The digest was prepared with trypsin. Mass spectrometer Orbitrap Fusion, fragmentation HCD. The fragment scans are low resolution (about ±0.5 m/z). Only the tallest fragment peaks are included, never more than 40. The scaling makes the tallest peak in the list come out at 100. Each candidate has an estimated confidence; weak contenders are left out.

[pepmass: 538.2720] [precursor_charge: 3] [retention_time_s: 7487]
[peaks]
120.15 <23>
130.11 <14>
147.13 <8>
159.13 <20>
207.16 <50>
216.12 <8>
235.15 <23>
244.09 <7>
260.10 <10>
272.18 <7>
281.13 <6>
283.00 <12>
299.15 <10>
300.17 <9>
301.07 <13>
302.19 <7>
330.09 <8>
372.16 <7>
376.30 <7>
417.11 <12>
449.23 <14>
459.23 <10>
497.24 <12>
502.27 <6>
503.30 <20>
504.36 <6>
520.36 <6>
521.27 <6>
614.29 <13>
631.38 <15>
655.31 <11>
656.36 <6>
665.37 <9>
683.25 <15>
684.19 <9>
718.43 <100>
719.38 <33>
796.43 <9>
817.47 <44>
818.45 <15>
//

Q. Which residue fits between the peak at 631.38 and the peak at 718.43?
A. A difference of 87.05 is observed; it matches serine (S), residue mass 87.03.

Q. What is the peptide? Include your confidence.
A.
1. SFFDWLVSQNELK (near certain)

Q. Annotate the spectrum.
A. y1 at 147.13 | y2 at 260.10 | y4 at 503.30 | y5 at 631.38 | y6 at 718.43 | y7 at 817.47 | b2 at 235.15 | b4 at 497.24 | b5 at 683.25 | b6 at 796.43 | y1-NH3 at 130.11 | y3-NH3 at 372.16 | y5-NH3 at 614.29 | b5-H2O at 665.37 | a2 at 207.16 | a5 at 655.31 | imm F at 120.15 | imm W at 159.13 | y4 iso1 at 504.36 | b5 iso1 at 684.19 | y6 iso1 at 719.38 | y7 iso1 at 818.45

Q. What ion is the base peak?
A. The peak at m/z 718.43 is the ion y6, which here means the last 6 residues (SQNELK), charge 1+.

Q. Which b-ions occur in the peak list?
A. b2, b4, b5 and b6.

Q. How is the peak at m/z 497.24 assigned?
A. Assignment for m/z 497.24: b4, i.e. the first 4 residues (SFFD), charge 1+.

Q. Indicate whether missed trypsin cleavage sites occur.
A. Missed sites: 0.